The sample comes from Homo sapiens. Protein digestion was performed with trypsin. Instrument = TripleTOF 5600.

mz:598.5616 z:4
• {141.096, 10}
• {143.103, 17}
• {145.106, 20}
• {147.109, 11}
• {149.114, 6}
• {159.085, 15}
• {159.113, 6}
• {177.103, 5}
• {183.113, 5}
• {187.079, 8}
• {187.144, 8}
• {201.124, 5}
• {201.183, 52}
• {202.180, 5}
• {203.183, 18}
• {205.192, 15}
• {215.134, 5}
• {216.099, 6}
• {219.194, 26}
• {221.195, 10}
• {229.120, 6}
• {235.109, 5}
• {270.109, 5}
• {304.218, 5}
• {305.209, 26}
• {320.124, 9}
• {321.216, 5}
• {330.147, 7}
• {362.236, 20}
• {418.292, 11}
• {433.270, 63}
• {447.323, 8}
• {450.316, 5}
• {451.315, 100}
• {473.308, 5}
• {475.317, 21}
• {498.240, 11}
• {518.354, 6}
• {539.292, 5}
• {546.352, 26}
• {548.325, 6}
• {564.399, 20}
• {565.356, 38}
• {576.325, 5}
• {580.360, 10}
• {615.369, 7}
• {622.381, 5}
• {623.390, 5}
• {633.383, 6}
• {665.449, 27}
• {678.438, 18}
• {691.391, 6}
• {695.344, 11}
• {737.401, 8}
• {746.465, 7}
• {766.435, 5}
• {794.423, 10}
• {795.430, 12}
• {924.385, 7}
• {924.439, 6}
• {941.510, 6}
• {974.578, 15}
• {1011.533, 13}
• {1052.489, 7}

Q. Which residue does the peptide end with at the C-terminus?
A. Lysine (K)

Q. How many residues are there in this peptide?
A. 16 residues long.

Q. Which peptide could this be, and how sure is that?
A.
1) (itraq8)-QLC(mmts)DNAGFDATNILNK(itraq8) - 99%

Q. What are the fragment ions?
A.
- y1, 451.315
- b1, 433.270
- y2, 565.356
- b2, 546.352
- intact tag, 305.209
- y3, 678.438
- b3, 695.344
- internal-GFD, 320.124
- b7, 1052.489
- a2, 518.354
- y2-NH3, 548.325

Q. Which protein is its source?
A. T-complex protein 1 subunit eta (CCT7, Q99832), residues 448 to 463.

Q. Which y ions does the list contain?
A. y1, y2 and y3.